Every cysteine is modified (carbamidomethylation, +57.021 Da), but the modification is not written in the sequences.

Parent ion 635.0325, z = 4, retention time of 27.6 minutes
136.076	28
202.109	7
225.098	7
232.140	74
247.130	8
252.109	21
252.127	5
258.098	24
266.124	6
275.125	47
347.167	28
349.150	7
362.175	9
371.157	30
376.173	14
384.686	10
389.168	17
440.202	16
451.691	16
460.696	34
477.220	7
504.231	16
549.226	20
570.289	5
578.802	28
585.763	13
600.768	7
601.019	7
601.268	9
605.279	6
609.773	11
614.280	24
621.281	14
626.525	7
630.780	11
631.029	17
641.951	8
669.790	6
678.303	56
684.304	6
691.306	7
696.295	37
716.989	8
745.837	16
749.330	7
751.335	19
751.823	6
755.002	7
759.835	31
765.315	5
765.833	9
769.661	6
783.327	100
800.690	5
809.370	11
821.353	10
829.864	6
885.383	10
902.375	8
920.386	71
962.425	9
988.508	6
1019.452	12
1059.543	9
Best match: HHNPQHQQYANYVHSFSDDGR
Confidence: 0.99
Molecular formula: C109H149N37O35
Calculated mass: 2536.1017 Da
Mass error: -0.3 ppm
Matched intensity: 85%
Observed mass: 2536.101 Da
Annotated peaks: 232.14 [y2], 347.17 [y3], 549.23 [y5], 696.30 [y6], 783.33 [y7], 920.39 [y8], 460.70 [y8++], 1019.45 [y9], 684.30 [y12++], 765.83 [y13++], 829.86 [y14++], 962.43 [y16++], 641.95 [y16+++], 716.99 [y18+++], 755.00 [y19+++], 800.69 [y20+++], 600.77 [y20++++], 275.13 [b2], 389.17 [b3], 614.28 [b5], 751.34 [b6], 376.17 [b6++], 440.20 [b7++], 504.23 [b8++], 585.76 [b9++], 621.28 [b10++], 678.30 [b11++], 759.84 [b12++], 809.37 [b13++], 765.32 [y7-H2O], 902.38 [y8-H2O], 451.69 [y8-H2O++], 821.35 [y14-NH3++], 885.38 [y15-NH3++], 371.16 [b3-H2O], 669.79 [b11-NH3++], 247.13 [a2], 630.78 [p-NH3++++], 225.10 [int HS], 252.11 [int HN], 266.12 [int QH], 349.15 [int YAN], 477.22 [int HNPQ], 136.08 [imm(Y)], 601.02 [y20++++ 13C], 601.27 [y20++++ 13C2], 631.03 [p-NH3++++ 13C]

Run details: The peptides result from digestion with trypsin. The measurements were made on Orbitrap Fusion.